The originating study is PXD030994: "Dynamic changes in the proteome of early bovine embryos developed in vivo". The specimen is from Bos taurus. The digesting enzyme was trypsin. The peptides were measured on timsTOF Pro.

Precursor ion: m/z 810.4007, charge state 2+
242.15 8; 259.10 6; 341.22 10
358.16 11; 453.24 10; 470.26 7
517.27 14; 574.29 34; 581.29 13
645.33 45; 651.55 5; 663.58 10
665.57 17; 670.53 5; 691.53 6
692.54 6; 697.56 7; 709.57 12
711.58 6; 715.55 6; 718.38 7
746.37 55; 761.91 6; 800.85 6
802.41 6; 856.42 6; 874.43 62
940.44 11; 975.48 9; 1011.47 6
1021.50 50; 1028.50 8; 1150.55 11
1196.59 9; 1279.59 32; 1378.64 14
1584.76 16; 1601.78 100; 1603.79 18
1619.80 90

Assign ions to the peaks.
y5 517.27 | y6 574.29 | y7 645.33 | y10 1021.50 | y11 1150.55 | y12 1279.59 | y13 1378.64 | b2 242.15 | b3 341.22 | b4 470.26 | b6 746.37 | b7 874.43 | b8 975.48 | b4-17 453.24 | b5-18 581.29 | b7-18 856.42 | b9-18 1028.50 | a6 718.38 | precursor 1619.80 | internal VEE 358.16

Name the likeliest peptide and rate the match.
QLVEEFQTAGGVGER
Conf.: 99%